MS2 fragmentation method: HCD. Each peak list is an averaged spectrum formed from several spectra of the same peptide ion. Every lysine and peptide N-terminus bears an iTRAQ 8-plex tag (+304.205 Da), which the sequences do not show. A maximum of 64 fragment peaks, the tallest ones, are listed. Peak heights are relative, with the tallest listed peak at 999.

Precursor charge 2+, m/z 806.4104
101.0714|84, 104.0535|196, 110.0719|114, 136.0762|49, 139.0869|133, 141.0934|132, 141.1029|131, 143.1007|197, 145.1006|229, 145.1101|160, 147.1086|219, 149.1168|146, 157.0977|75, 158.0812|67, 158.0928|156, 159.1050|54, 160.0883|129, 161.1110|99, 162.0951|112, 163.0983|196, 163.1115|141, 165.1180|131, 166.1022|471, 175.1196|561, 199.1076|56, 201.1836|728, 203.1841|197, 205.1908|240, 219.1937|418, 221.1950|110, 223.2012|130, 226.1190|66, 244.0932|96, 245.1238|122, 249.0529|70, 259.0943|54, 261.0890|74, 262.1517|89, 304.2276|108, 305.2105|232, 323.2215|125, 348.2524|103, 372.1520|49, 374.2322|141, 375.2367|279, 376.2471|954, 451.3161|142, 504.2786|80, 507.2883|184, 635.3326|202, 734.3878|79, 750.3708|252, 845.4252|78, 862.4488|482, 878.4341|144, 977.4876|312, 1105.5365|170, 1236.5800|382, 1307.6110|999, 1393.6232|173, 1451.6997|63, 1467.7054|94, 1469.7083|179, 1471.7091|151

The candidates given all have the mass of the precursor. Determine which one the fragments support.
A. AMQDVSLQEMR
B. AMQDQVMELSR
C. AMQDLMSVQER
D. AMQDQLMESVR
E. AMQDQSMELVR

Chosen: B (AMQDQVMELSR). b and y ions matched in the spectrum: 9 for A, 13 for B, 9 for C, 11 for D and 11 for E.

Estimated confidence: near certain, 99%
Ions assigned: 175.1196 is y1, 262.1517 is y2, 375.2367 is y3, 504.2786 is y4, 734.3878 is y6, 862.4488 is y7, 1105.5365 is y9, 1236.5800 is y10, 376.2471 is b1, 507.2883 is b2, 750.3708 is b4, 878.4341 is b5, 977.4876 is b6, 158.0928 is y1-NH3, 245.1238 is y2-NH3, 845.4252 is y7-NH3, 348.2524 is a1, 372.1520 is internal QDQ, 101.0714 is immonium Q, 104.0535 is immonium M, 305.2105 is whole tag